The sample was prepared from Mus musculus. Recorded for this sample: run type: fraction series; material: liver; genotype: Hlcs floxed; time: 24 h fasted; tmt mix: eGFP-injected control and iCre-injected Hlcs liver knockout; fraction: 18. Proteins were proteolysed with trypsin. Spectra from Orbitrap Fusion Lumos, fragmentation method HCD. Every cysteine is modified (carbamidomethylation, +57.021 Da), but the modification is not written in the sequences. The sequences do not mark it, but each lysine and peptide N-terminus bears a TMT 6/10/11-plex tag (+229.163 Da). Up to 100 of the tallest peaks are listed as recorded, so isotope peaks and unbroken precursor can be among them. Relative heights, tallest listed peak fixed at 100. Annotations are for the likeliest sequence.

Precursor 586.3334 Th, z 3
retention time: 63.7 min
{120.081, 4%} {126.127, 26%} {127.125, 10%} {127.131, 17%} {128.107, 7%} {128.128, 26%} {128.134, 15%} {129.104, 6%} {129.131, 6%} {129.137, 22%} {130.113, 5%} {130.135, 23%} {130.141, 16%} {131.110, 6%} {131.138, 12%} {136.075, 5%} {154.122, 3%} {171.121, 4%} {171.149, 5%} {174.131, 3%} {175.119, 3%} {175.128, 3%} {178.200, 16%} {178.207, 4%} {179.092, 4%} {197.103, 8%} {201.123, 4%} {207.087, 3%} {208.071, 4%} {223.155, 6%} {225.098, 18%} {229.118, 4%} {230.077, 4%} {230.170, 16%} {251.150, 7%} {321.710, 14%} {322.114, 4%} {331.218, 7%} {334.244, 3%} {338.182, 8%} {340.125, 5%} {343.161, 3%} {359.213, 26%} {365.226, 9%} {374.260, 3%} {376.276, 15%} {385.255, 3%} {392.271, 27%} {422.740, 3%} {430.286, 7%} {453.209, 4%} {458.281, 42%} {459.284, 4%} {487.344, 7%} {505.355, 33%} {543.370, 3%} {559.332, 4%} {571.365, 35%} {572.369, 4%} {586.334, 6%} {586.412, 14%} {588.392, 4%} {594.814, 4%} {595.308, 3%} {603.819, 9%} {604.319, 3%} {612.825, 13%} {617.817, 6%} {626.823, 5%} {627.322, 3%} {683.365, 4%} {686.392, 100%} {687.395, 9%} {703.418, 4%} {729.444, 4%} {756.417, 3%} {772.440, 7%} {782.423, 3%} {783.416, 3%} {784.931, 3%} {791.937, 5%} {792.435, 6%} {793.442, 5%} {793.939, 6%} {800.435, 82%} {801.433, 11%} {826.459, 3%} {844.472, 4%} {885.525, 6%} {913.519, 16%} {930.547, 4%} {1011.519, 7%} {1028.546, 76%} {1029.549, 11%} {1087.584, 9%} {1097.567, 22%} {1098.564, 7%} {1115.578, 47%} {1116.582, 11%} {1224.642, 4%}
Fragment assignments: no assignments
What it could be: no reliable match
Precursor neutral mass: 1755.978 Da